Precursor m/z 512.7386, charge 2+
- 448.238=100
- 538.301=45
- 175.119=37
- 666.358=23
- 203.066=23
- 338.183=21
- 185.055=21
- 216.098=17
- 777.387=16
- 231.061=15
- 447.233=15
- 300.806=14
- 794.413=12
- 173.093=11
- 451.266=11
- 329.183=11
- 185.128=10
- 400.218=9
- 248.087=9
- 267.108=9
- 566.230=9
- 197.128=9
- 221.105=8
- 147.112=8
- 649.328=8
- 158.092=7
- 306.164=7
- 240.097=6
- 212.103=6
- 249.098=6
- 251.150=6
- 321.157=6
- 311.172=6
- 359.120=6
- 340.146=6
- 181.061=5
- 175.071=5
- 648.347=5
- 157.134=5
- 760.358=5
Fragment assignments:
538.301	y4
175.119	y1
666.358	y5
203.066	a2
338.183	y2
216.098	internal-QS
777.387	y6-NH3
231.061	b2
794.413	y6
451.266	y3
329.183	internal-QSL
649.328	y5-NH3
158.092	y1-NH3
321.157	y2-NH3
311.172	internal-QSL-H2O
359.120	b3
648.347	y5-H2O
Candidate peptides: {"DDQQSLYR": "very high, 99%"}
Chemical formula: C42H65N13O17
Matched intensity: 48%
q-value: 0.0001
Observed mass: 1023.463 Da
Order taken from the database: none

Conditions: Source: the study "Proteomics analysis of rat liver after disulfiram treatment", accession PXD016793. Material from Rattus norvegicus was analysed. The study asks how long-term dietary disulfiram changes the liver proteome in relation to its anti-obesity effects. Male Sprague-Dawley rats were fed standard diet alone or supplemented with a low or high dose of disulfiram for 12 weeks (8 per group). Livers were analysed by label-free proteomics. Sample details: strain: Sprague-Dawley; material: liver; treatment: disulfiram; dose: 100 mg/kg body weight; medium: standard diet; time: 12 weeks. Cleavage enzyme: trypsin. For these measurements the instrument was Q Exactive and fragmentation was done by HCD.